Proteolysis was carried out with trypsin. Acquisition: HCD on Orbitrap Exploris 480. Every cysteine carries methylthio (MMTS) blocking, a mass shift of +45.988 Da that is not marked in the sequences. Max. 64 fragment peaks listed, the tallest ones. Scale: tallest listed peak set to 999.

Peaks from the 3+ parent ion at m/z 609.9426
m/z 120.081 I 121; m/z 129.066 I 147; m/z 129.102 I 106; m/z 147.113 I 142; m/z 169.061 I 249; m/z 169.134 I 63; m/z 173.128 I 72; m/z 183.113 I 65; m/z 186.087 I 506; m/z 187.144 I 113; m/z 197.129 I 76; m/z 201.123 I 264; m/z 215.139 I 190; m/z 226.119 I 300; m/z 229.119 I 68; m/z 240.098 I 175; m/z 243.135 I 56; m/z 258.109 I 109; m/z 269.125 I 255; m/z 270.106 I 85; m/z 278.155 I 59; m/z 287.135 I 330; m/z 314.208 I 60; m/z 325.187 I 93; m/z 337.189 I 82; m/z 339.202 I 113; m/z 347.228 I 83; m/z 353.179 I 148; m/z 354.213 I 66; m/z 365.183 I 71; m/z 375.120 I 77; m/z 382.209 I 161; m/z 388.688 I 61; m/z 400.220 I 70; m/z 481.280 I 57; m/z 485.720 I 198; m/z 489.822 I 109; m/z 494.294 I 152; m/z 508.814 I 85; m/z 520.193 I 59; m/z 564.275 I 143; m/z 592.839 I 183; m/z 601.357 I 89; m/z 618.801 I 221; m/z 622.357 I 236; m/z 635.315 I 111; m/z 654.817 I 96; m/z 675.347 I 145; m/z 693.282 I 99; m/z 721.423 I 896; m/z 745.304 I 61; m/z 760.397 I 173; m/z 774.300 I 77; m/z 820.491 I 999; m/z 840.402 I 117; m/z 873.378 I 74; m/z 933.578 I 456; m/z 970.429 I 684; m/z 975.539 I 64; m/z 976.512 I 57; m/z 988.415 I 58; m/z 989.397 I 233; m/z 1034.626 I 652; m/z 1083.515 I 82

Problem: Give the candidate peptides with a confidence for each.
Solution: EQICPQIPVDEHDMK (99%)

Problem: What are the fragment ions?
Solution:
- y1 +K, 147.113
- y2 +M, 278.155
- y7, 873.378
- y8 +P, 970.429
- y8^2, 485.720
- y9 +I, 1083.515
- y11^2 +PQ, 654.817
- b2 +EQ, 258.109
- b4 +IC, 520.193
- b6 +PQ, 745.304
- y1-H2O, 129.102
- b2-H2O, 240.098
- b3-H2O, 353.179
Probable second peptide in the scan: GQTLVVQFTVK/2 at m/z 610.36, with b2 186.087, b3 287.135, y3 347.228, b4 400.220, y4 494.294, y5 622.357, y6 721.423, y7 820.491, y8 933.578, y9 1034.626